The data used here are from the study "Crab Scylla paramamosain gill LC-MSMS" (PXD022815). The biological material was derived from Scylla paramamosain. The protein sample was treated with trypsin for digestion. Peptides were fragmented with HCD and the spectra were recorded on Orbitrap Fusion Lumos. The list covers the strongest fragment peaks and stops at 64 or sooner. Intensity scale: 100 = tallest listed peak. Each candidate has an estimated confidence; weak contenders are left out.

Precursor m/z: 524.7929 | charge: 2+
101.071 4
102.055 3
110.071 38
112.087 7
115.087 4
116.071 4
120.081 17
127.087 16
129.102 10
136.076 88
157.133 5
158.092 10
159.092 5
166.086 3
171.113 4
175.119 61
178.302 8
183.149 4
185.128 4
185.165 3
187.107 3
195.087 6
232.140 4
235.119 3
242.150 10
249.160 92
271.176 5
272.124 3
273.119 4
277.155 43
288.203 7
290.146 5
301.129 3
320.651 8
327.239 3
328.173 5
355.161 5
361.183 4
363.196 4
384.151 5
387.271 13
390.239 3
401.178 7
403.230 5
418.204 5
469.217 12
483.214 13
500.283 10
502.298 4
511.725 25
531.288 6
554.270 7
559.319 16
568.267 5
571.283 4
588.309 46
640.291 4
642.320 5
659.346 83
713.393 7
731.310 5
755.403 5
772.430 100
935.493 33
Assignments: imm(Q) (101.071); imm(R-NH3) (112.087); imm(Y) (136.076); LA-CO internal (157.133); y1-NH3+ (158.092); GL internal (171.113); y1+ (175.119); LA internal (185.128); LQ internal (242.150); a2+ (249.160); y2-NH3+ (273.119); b2+ (277.155); y2+ (290.146); b3+ (390.239); y3-NH3+ (401.178); y3+ (418.204); b5-H2O+ (500.283); y4+ (531.288); y5-NH3+ (571.283); y5+ (588.309); y6-NH3+ (642.320); y6+ (659.346); y7-NH3+ (755.403); y7+ (772.430); y8+ (935.493)
Proposed peptide: IYLAGLQDR, 0.99
Modifications: none
Explained intensity: 68%
Bonds covered: 8 of 8
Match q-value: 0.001
Observed mass: 1047.571 Da
Peptide ends: one end was not made by the enzyme
Order not fixed by the main ion series: none